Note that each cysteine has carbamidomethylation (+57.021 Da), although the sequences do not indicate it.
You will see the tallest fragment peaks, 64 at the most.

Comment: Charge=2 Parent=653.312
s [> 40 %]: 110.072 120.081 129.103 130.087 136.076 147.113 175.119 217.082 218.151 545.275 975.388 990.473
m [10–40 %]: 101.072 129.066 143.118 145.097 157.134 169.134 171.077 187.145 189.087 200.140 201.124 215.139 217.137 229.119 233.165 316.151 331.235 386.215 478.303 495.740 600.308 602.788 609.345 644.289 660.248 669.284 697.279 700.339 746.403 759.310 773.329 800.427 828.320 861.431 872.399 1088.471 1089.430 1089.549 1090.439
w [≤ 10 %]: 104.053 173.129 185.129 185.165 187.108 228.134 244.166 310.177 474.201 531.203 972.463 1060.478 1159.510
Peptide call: TDVEDHMFIAK (near certain, 99%)
Calculated mass: 1304.6071 Da
Share of listed intensity explained: 66%
From protein: Cytosolic 10-formyltetrahydrofolate dehydrogenase (ALDH1L1, O75891)
Organism: Homo sapiens
Precursor neutral mass: 1304.609 Da
Identified fragments: 104.053 = imm(M), 110.072 = imm(H), 120.081 = imm(F), 129.103 = y_1-H2O, 130.087 = y_1-NH3, 147.113 = y_1, 157.134 = int(IA-CO), 185.129 = int(IA), 189.087 = a_2, 200.140 = y_2-H2O, 201.124 = y_2-NH3, 217.082 = b_2, 218.151 = y_2, 229.119 = int(VE), 316.151 = b_3, 331.235 = y_3, 478.303 = y_4, 495.740 = y_8++, 531.203 = int(DHMF), 545.275 = y_9++, 602.788 = y_10++, 609.345 = y_5, 669.284 = a_6, 697.279 = b_6, 746.403 = y_6, 828.320 = b_7, 861.431 = y_7, 972.463 = y_8-H2O, 975.388 = b_8, 990.473 = y_8, 1060.478 = a_9, 1088.471 = b_9, 1089.549 = y_9, 1159.510 = b_10

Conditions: Sample organism: Homo sapiens. Recorded for this sample: material: bladder tissue; method: LC-MS/MS, Q Exactive HF. Fragmentation type: HCD.